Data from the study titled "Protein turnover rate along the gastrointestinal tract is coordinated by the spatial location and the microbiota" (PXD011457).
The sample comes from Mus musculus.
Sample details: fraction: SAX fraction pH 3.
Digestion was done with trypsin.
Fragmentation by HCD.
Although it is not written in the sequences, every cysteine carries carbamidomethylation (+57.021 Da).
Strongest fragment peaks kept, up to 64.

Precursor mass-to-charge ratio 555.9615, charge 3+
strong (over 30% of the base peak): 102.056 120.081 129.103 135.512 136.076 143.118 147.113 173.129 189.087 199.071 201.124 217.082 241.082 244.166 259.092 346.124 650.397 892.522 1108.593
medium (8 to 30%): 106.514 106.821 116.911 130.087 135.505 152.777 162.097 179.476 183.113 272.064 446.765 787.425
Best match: LSEEVSELELRSFK
Chance of being right: 90%
Modifications: none; Chemical formula: C73H120N18O26; Calculated mass: 1664.8621 Da; Bonds covered: 5 of 13; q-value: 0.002; Measured neutral mass: 1664.863 Da; Residues the ladder does not order: L1-S2, E3-V5, S6-E7, L8-E9, L10-F13
Assigned peaks: 1108.593: y9, 120.081: imm F, 650.397: y5, 201.124: b2, 129.103: y1-H2O, 892.522: y7, 102.056: imm E, 147.113: y1, 346.124: int(SEE), 173.129: a2, 183.113: b2-H2O, 130.087: y1-NH3, 446.765: y7(2+)